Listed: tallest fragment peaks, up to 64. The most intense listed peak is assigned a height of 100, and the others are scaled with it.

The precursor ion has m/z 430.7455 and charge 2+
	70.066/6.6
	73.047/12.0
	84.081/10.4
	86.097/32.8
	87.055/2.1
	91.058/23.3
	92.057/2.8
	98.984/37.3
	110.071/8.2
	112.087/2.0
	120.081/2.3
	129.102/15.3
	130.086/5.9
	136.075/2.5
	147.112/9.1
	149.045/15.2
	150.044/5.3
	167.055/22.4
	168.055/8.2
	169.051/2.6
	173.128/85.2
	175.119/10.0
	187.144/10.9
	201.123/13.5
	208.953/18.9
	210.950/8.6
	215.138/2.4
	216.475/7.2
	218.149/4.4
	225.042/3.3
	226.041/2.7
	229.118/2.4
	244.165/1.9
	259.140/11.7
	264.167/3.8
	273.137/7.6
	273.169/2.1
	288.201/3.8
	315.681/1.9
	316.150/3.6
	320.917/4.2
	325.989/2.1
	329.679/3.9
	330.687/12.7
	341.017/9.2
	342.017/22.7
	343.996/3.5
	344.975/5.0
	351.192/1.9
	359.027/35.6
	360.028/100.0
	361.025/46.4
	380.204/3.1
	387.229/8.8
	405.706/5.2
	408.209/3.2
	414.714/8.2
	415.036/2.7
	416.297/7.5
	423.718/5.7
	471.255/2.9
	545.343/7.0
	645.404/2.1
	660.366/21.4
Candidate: SLDEKLR
Est. probability: 99%
Modified residues: none
Elemental formula: C36H65N11O13
Backbone bonds with an ion: 6 of 6
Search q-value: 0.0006
Protein's organism: Mus musculus
Peak labels:
	70.066/6.6 n/a
	73.047/12.0 n/a
	84.081/10.4 imm(K-NH3)
	86.097/32.8 imm(L/I)
	87.055/2.1 n/a
	91.058/23.3 n/a
	92.057/2.8 n/a
	98.984/37.3 n/a
	110.071/8.2 n/a
	112.087/2.0 imm(R-NH3)
	120.081/2.3 n/a
	129.102/15.3 n/a
	130.086/5.9 n/a
	136.075/2.5 n/a
	147.112/9.1 n/a
	149.045/15.2 n/a
	150.044/5.3 n/a
	167.055/22.4 n/a
	168.055/8.2 n/a
	169.051/2.6 n/a
	173.128/85.2 a2
	175.119/10.0 y1
	187.144/10.9 n/a
	201.123/13.5 b2
	208.953/18.9 n/a
	210.950/8.6 n/a
	215.138/2.4 n/a
	216.475/7.2 n/a
	218.149/4.4 n/a
	225.042/3.3 n/a
	226.041/2.7 n/a
	229.118/2.4 n/a
	244.165/1.9 n/a
	259.140/11.7 n/a
	264.167/3.8 y4-H2O 2+
	273.137/7.6 n/a
	273.169/2.1 n/a
	288.201/3.8 y2
	315.681/1.9 n/a
	316.150/3.6 b3
	320.917/4.2 n/a
	325.989/2.1 n/a
	329.679/3.9 n/a
	330.687/12.7 y5 2+
	341.017/9.2 n/a
	342.017/22.7 n/a
	343.996/3.5 n/a
	344.975/5.0 n/a
	351.192/1.9 n/a
	359.027/35.6 n/a
	360.028/100.0 n/a
	361.025/46.4 n/a
	380.204/3.1 n/a
	387.229/8.8 y6 2+
	405.706/5.2 n/a
	408.209/3.2 n/a
	414.714/8.2 n/a
	415.036/2.7 n/a
	416.297/7.5 y3
	423.718/5.7 n/a
	471.255/2.9 n/a
	545.343/7.0 y4
	645.404/2.1 n/a
	660.366/21.4 y5

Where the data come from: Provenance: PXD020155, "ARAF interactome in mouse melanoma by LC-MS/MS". organism=Mus musculus. Experimental condition: strain: NRAS-mutated mouse melanoma cells; material: cultured melanoma cells; medium: HAM F-12 with 10% fetal bovine serum; extract: anti-ARAF immunoprecipitation, on-bead tryptic digest. The peptides result from digestion with trypsin. How were the spectra acquired? On Q Exactive HF-X, using HCD.